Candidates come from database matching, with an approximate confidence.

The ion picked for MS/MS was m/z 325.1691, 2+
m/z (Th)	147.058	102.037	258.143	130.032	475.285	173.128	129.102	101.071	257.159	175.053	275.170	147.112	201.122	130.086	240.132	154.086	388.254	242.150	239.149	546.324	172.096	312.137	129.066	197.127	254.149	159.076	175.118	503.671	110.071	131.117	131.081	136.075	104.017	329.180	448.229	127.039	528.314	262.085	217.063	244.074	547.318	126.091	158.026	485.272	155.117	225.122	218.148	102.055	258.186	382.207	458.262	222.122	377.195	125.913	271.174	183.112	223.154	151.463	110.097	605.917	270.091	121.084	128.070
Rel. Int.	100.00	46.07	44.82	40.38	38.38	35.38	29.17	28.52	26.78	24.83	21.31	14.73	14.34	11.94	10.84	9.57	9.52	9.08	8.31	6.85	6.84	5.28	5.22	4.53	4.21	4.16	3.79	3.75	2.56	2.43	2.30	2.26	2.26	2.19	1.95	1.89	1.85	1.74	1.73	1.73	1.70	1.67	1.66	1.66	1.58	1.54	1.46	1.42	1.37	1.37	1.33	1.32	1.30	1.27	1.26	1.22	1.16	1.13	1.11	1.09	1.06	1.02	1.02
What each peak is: 147.112 (y1) | 218.148 (y2) | 275.170 (y3) | 388.254 (y4) | 159.076 (b2) | 262.085 (b3) | 129.102 (y1-18) | 130.086 (y1-17) | 201.122 (y2-17) | 257.159 (y3-18) | 258.143 (y3-17) | 244.074 (b3-18) | 131.081 (a2) | 242.150 (internal IGA)
Best hit: TGCIGAK [fairly confident, 95%]
Mods: none | Monoisotopic mass: 648.3265 Da | Protein match: Large ribosomal subunit protein uL5 (RPL11, P62913) | Taxon: Homo sapiens | Stretches of unproven order: T1-G2

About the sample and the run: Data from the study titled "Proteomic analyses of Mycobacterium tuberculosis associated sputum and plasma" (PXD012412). Species listed for the study: Mycobacterium tuberculosis and Homo sapiens. Digestion was done with trypsin. The fragmentation method was HCD, and the measurements were made on Q Exactive.